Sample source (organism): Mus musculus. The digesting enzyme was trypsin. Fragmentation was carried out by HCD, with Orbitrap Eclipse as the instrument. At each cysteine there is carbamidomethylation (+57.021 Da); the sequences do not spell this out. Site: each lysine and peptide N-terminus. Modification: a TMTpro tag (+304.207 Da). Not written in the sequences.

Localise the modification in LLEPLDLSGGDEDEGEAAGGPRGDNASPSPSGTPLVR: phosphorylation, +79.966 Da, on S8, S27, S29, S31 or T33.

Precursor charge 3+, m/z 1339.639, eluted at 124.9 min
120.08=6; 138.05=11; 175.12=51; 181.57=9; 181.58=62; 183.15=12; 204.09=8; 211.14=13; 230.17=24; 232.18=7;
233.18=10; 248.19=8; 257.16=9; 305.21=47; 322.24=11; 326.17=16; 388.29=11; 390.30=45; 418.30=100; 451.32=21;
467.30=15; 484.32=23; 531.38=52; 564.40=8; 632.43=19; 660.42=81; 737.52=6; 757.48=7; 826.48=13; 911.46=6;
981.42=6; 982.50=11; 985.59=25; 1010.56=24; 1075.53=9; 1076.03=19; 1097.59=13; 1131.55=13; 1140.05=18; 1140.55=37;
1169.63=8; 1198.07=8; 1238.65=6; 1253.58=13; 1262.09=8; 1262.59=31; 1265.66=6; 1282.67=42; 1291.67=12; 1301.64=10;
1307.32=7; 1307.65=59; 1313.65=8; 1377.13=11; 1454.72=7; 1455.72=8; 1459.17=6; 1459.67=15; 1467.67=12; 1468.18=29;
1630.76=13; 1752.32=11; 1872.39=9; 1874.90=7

The modification is on S8: LLEPLDLS(+79.97)GGDEDEGEAAGGPRGDNASPSPSGTPLVR. Evidence: y11 at 1097.59, y24 2+ at 1140.05 and y13 at 1282.67. Fits S8. Does not fit S27. There is a fit between y10 at 1010.56, y24 2+ at 1140.05 and y13 at 1282.67 and S8, and none between y10 at 1010.56, y24 2+ at 1140.05 and y13 at 1282.67 and S29. Take y10 at 1010.56, y24 2+ at 1140.05 and y13 at 1282.67: this evidence fits S8 and not S31.

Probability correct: 0.99
Peak annotations:
* 175.12 = y1
* 183.15 = internal-PL-CO
* 211.14 = internal-PL
* 257.16 = y2-NH3
* 305.21 = cleaved tag
* 326.17 = internal-PLD
* 390.30 = a1
* 418.30 = b1
* 467.30 = y4-NH3
* 484.32 = y4
* 531.38 = b2
* 632.43 = a3
* 660.42 = b3
* 757.48 = b4
* 826.48 = y8
* 911.46 = y19 2+
* 982.50 = y21 2+
* 985.59 = b6
* 1010.56 = y10
* 1075.53 = y23 2+
* 1076.03 = y23 2+ isotope
* 1097.59 = y11
* 1131.55 = y24-NH3 2+
* 1140.05 = y24 2+
* 1140.55 = y24 2+ isotope
* 1253.58 = y26-NH3 2+
* 1262.09 = y26 2+
* 1282.67 = y13
* 1454.72 = y15
* 1455.72 = y15 isotope
* 1467.67 = y31-H3PO4 2+
* 1468.18 = y31-H3PO4 2+ isotope